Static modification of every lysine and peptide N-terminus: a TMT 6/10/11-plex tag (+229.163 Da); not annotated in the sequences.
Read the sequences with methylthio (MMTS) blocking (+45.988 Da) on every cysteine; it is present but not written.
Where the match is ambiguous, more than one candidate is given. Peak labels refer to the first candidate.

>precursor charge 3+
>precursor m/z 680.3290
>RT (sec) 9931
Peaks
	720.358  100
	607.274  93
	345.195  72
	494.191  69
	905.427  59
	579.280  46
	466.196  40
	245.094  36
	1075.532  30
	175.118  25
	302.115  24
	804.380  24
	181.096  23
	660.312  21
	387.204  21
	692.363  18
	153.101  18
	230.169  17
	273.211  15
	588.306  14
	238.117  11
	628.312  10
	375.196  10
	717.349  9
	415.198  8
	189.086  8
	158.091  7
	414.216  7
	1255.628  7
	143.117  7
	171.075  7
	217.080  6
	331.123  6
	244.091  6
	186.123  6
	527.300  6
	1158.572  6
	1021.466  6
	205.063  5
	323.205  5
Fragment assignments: b_4 (720.358), b_3 (607.274), b_1 (345.195), b_2 (494.191), y_8 (905.427), a_3 (579.280), a_2 (466.196), PM[Oxidation] internal (245.094), y_10 (1075.532), y_1 (175.118), PM[Oxidation]G internal (302.115), y_7 (804.380), y_12^2 (660.312), a_4 (692.363), intact tag (230.169), y_5 (588.306), y_12-CH4SO^2 (628.312), y_3 (375.196), y_6 (717.349), IPM[Oxidation]G internal (415.198), TS internal (189.086), y_1-NH3 (158.091), y_12-CH4SO (1255.628), TS-H2O internal (171.075), SE internal (217.080), SEN internal (331.123), EN internal (244.091), y_11-CH4SO (1158.572), b_7 (1021.466), M[Oxidation]G internal (205.063)
First choice: DCLIPM[Oxidation]GITSENVAER (prob. 99%)
Chemical formula: C81[13C]4H144N21[15N]O29S3 | Calculated mass: 2037.9736 Da | Precursor mass error: -4.1 ppm | Matched intensity: 87% | Bond coverage: 12 of 15 | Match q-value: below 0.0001 | Observed mass: 2037.965 Da

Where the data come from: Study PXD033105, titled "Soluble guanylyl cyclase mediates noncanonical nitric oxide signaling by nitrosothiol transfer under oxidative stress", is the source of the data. The study's record names Mus musculus and Rattus norvegicus. Protease: trypsin. The mass spectrometer was Q Exactive HF.